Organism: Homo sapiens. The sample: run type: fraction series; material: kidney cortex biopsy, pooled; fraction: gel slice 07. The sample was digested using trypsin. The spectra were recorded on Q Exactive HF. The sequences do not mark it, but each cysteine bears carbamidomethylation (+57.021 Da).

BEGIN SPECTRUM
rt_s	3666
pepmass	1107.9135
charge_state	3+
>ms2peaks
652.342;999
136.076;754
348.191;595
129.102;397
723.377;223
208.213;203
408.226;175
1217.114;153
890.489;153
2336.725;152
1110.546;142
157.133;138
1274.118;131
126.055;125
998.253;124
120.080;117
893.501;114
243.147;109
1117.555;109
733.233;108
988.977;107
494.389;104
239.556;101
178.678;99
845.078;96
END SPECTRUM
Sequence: ALYVSDKLQAGTVFVNTYNKTDVAAPFGGFK
P(correct): 60%
Alternative assignments: none of these, 40%
Fragment ions: 120.080 [imm F], 129.102 [y1-18], 136.076 [imm Y], 157.133 [a2], 348.191 [b3], 408.226 [y4], 652.342 [y6], 723.377 [y7], 890.489 [b8], 893.501 [y9]